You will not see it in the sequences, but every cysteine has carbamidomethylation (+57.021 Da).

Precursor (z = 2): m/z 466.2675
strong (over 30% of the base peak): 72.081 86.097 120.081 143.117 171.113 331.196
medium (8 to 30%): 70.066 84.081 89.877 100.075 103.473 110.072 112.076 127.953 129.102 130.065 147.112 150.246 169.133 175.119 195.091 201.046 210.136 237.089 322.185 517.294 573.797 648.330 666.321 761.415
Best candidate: VALMSVPSK
Confidence: confident, 99%
Also possible: n/a
Modified residues: none
Chemical formula: C41H74N10O12S
Calculated mass: 930.5208 Da
Share of listed intensity explained: 65%
Bond coverage: 5 of 8
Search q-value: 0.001
Protein match: Eukaryotic translation initiation factor 3 subunit B (PRT1, A0A1L9UT52)
Protein's organism: Aspergillus brasiliensis
Measured neutral mass: 930.520 Da
Peak assignments: 70.066 is Imm-P, 72.081 is Imm-V, 84.081 is Imm-K-NH3, 86.097 is Imm-L/I, 129.102 is y1-H2O, 143.117 is a2, 147.112 is y1, 171.113 is b2, 331.196 is y3, 517.294 is y5, 648.330 is y6, 761.415 is y7

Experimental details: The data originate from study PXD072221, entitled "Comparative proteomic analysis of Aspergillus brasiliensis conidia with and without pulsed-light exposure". Source organism: Aspergillus brasiliensis CBS 101740. Shotgun proteomics compared Aspergillus brasiliensis conidia exposed to a high-fluence pulsed-light treatment (xenon lamp) with untreated conidia, to assess molecular alterations such as oxidative damage. Four biological replicates per condition, label-free. Experimental condition: strain: CBS 101740; material: conidia; treatment: pulsed light; dose: 1.24 J/cm2. The protease used was trypsin. Spectra from Q Exactive HF.